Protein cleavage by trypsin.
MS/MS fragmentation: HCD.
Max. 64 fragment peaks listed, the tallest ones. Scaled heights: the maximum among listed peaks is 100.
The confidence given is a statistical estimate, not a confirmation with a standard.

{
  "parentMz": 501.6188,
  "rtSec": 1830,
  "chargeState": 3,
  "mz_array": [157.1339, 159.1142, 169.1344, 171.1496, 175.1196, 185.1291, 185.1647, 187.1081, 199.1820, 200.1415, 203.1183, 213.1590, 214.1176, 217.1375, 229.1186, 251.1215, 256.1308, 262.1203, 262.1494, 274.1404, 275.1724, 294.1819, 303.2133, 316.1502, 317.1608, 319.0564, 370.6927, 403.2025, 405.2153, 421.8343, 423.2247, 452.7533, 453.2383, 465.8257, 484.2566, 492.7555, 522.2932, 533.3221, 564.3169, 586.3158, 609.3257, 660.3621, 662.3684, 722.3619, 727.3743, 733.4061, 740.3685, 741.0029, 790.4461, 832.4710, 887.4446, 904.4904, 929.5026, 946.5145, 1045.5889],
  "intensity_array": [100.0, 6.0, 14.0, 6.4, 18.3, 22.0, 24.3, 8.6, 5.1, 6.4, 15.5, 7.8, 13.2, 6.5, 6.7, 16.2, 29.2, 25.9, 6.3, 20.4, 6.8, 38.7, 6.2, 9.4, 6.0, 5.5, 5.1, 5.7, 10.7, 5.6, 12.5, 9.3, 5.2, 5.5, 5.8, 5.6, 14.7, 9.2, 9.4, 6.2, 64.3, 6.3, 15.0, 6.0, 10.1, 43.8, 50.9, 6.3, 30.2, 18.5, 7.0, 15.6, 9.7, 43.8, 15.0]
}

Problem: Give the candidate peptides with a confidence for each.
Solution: AISSVVNVAEMVKR
P(correct): 99%

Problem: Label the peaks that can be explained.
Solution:
m/z 157.1339: a2
m/z 175.1196: y1
m/z 185.1291: b2
m/z 256.1308: int. SSV-H2O
m/z 274.1404: int. SSV
m/z 303.2133: y2
m/z 533.3221: y4
m/z 564.3169: y10-NH3^2+
m/z 662.3684: y5
m/z 733.4061: y6
m/z 832.4710: y7
m/z 929.5026: y8-NH3
m/z 946.5145: y8
m/z 1045.5889: y9
Apparently also in the isolation window: GGFMSVEFK (2+), giving b3 262.1203, y2 294.1819, y3 423.2247, y4 522.2932, y5 609.3257, y6 740.3685